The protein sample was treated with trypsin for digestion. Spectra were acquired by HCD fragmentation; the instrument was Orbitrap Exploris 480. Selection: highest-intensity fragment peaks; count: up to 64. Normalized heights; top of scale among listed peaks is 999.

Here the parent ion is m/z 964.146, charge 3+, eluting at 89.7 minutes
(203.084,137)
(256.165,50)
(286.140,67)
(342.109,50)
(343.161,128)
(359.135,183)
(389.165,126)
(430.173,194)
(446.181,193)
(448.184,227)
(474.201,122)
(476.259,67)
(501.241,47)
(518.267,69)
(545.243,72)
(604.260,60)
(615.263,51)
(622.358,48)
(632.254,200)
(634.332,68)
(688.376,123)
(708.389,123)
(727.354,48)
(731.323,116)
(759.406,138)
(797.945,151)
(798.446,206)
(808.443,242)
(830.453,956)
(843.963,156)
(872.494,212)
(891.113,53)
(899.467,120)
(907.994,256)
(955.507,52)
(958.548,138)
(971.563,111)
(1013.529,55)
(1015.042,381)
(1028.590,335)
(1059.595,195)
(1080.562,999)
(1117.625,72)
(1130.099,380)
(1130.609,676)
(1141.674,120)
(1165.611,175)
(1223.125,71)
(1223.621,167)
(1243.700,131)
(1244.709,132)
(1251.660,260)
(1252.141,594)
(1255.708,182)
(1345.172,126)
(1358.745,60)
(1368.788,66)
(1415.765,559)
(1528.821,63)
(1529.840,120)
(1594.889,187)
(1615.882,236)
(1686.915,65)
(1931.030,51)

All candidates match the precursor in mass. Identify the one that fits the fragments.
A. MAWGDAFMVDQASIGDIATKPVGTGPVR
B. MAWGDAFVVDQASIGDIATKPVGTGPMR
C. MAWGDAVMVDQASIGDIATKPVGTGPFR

It is C, MAWGDAVMVDQASIGDIATKPVGTGPFR. Ion matches (b and y): 8 for A, 8 for B and 25 for C.

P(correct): 99%
Identified fragments:
476.259,y4
634.332,y6
830.453,y8
958.548,y9
1059.595,y10
1243.700,y12
622.358,y12++
1358.745,y13
1415.765,y14
708.389,y14++
1615.882,y16
808.443,y16++
1686.915,y17
843.963,y17++
907.994,y18++
1015.042,y20++
1080.562,y21++
1130.099,y22++
1165.611,y23++
1223.125,y24++
203.084,b2
389.165,b3
446.181,b4
632.254,b6
731.323,b7
899.467,y18-NH3++
604.260,a6
286.140,internal-DAV
343.161,internal-VDQ
359.135,internal-WGD
430.173,internal-AWGD
474.201,internal-MVDQ
1130.609,y22++ isotope
1223.621,y24++ isotope
1244.709,y12 isotope